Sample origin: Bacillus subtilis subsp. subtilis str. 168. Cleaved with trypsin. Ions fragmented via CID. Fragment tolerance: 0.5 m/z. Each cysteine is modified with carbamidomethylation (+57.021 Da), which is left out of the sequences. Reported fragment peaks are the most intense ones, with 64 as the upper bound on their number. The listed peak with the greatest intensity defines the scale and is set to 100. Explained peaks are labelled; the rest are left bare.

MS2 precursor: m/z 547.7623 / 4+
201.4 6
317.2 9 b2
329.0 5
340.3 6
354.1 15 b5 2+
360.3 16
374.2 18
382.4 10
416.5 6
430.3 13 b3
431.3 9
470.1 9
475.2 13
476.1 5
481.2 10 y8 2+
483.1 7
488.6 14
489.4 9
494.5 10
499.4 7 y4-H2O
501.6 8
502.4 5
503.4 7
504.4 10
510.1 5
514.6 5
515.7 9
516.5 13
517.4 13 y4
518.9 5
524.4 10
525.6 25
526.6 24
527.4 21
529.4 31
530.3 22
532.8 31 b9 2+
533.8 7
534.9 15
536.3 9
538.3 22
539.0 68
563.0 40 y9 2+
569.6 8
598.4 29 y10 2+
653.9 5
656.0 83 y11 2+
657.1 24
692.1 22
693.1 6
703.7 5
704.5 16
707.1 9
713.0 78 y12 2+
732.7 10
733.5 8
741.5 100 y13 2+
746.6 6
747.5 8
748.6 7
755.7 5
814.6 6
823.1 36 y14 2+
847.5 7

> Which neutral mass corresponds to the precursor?
That works out to 2187.020 Da: (m/z − 1.00728) × 4.

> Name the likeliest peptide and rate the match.
RCLNYGNDAYEMALDRVK
Probability: 99%